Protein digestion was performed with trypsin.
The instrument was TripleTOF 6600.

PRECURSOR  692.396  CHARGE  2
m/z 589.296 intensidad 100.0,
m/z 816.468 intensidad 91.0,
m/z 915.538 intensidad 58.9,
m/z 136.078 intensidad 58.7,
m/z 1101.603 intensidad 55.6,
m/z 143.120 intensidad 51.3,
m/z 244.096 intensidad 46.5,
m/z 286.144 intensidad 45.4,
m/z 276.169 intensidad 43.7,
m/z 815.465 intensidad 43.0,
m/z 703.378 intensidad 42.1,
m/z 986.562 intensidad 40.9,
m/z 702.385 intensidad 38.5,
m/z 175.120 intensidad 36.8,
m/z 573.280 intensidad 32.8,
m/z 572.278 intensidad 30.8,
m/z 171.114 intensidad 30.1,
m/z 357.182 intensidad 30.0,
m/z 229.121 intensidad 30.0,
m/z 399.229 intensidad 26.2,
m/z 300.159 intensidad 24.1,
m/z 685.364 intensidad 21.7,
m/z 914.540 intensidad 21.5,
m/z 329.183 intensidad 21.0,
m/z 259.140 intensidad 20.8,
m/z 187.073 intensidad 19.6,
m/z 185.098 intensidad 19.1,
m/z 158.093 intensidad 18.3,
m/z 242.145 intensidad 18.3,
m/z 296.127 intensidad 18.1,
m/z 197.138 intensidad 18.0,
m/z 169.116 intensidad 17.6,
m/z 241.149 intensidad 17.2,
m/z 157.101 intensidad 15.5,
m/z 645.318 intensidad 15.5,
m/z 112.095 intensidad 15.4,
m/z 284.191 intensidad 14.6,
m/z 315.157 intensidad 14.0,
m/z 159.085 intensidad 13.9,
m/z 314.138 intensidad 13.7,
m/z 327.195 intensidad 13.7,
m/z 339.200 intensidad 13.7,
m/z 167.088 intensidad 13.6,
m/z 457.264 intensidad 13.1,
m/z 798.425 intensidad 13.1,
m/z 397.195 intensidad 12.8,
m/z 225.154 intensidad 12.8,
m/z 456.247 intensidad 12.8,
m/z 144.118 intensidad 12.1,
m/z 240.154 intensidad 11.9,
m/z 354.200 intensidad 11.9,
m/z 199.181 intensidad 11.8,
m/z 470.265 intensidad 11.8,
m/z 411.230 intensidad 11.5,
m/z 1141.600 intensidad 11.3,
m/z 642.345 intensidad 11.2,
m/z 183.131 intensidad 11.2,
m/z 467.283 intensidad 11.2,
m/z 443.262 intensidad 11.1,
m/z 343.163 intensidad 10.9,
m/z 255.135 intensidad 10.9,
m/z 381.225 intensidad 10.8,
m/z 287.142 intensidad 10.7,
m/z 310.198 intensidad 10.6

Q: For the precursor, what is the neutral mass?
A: Result 1382.777 Da; calc: (m/z − 1.00728) × 2.

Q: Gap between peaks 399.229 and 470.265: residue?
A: Gap of 71.036 observed, consistent with residue mass 71.037 for alanine (A).

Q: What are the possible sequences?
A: GLIDAVILPSETR
Assignment confidence: high

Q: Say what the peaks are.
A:
175.120  y1
276.169  y2
589.296  y5
702.385  y6
815.465  y7
914.540  y8
171.114  b2
399.229  b4
470.265  b5
158.093  y1-NH3
259.140  y2-NH3
572.278  y5-NH3
685.364  y6-NH3
143.120  a2
286.144  internal-DAV
296.127  internal-PSE-H2O
300.159  internal-IDA
314.138  internal-PSE

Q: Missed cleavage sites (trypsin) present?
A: Missed cleavages: none.

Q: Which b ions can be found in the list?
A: b2, b4 and b5.